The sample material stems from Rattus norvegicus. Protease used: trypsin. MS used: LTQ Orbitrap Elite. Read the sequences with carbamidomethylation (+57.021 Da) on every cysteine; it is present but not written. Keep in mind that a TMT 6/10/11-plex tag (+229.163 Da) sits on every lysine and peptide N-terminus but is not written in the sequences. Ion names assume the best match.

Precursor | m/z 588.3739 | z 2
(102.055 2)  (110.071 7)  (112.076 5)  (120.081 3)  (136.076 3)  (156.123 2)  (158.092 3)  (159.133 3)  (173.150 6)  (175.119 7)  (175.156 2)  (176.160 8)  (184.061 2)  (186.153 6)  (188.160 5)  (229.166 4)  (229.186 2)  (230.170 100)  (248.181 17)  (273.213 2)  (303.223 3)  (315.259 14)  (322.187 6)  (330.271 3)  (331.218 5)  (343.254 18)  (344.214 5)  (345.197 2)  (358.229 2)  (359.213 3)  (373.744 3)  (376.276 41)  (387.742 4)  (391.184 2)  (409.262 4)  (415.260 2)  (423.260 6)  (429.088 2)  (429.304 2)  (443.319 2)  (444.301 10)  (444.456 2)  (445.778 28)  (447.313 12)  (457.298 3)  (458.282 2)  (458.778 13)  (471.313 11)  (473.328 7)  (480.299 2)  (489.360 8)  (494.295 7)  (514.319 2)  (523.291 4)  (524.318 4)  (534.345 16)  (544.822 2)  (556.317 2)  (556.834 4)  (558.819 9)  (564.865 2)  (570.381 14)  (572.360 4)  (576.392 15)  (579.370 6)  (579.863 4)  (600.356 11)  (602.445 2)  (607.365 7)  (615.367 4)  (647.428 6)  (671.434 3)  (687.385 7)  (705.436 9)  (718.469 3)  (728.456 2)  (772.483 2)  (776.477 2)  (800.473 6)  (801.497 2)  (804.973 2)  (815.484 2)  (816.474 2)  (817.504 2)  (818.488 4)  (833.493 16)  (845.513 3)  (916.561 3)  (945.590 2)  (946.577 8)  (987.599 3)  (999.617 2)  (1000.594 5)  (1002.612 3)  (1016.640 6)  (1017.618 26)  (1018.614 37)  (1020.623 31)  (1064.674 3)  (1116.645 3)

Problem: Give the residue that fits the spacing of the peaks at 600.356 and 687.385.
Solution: The gap amounts to 87.029; the matching residue is serine (S) at residue mass 87.032.

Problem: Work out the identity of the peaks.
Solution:
y1 +K	376.276
y2 +L	489.360
y3 +S	576.392
y4 +A	647.428
y5 +A	718.469
y6 +D	833.493
b1 +L	343.254
b2 +D	458.282
b4 +AA	600.356
b5 +S	687.385
b6 +L	800.473
y6-18	815.484
y6-17	816.474
a1	315.259
a4	572.360
prec-18^2	579.370
prec-17^2	579.863
tag ion	230.170

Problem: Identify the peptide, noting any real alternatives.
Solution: {"LDAASLK": "98%"}

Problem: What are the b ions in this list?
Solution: b1, b2, b4, b5 and b6.

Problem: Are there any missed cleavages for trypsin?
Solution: There are none.

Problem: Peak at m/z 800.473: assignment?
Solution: m/z 800.473 is assigned as b6, that is, the first 6 residues (LDAASL), charge 1+.

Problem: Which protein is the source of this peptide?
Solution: Pre-mRNA-splicing factor ATP-dependent RNA helicase DHX16 (Dhx16, A0A9K3Y7B8), residues 336 to 342.